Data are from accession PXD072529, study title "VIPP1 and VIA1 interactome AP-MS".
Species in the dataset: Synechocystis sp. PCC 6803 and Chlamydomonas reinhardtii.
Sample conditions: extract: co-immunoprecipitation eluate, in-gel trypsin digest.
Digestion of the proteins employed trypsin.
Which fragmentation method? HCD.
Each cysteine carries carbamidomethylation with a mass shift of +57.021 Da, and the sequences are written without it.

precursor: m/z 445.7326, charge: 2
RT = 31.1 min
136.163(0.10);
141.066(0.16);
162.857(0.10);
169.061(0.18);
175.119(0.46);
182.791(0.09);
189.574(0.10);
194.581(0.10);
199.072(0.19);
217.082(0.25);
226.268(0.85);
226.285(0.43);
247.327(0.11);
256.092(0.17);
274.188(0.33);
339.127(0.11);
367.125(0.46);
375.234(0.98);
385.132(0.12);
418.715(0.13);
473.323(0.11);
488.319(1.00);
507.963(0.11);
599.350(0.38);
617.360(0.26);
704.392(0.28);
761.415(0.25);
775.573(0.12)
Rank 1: EGSELTVR
Assignment confidence: 99%
Mods: none | Elemental formula: C36H63N11O15 | Theoretical neutral mass: 889.4505 Da | Bonds covered: 7 of 7
Matched peaks: 488.319 (y4), 375.234 (y3), 175.119 (y1), 599.350 (y5-H2O), 274.188 (y2), 704.392 (y6), 617.360 (y5), 217.082 (internal SE), 761.415 (y7), 199.072 (internal SE-H2O), 169.061 (b2-H2O), 256.092 (b3-H2O), 385.132 (b4-H2O)